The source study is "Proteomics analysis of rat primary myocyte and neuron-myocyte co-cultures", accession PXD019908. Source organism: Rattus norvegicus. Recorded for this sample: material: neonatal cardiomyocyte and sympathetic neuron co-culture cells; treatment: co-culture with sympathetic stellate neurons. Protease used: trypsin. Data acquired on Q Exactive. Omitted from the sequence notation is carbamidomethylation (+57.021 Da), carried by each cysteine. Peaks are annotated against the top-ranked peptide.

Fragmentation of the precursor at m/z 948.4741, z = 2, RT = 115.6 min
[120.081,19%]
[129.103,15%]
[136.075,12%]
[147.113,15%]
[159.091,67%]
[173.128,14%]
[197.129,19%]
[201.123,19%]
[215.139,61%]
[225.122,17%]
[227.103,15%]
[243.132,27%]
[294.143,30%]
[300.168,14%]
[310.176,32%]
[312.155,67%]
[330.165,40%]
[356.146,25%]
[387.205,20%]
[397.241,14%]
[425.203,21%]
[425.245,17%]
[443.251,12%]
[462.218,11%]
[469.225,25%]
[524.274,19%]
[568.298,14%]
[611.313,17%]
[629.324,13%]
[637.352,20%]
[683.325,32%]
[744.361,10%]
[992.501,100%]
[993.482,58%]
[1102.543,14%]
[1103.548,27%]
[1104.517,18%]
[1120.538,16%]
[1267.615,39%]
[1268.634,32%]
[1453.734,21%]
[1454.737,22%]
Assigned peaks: 120.081 is Imm-F | 129.103 is y(1)-H2O | 136.075 is Imm-Y | 147.113 is y(1) | 159.091 is Imm-W | 173.128 is internal-IS-CO | 201.123 is internal-IS | 215.139 is a(2) | 225.122 is b(2)-H2O | 227.103 is internal-PE | 243.132 is b(2) | 300.168 is internal-LW | 310.176 is y(2) | 312.155 is b(3)-H2O | 330.165 is b(3) | 356.146 is internal-PEE | 425.203 is y(3) | 425.245 is b(4)-H2O | 443.251 is b(4) | 469.225 is internal-PEEL | 524.274 is y(4) | 568.298 is internal-PEELV | 611.313 is b(5)-H2O | 629.324 is b(5) | 637.352 is y(5) | 683.325 is internal-PEELVD | 992.501 is y(8) | 1102.543 is y(9)-H2O | 1120.538 is y(9) | 1267.615 is y(10) | 1453.734 is b(12)-H2O | 1454.737 is b(12)-NH3
Candidate: EISLWFQPEELVDYK (confidence 0.99)
Chemical formula: C90H130N18O27
Theoretical neutral mass: 1894.9353 Da
Mass error: -0.9 ppm
Bonds covered: 11 of 14
Taxon: Rattus norvegicus
Order not fixed by the main ion series: E1-I2, P8-E10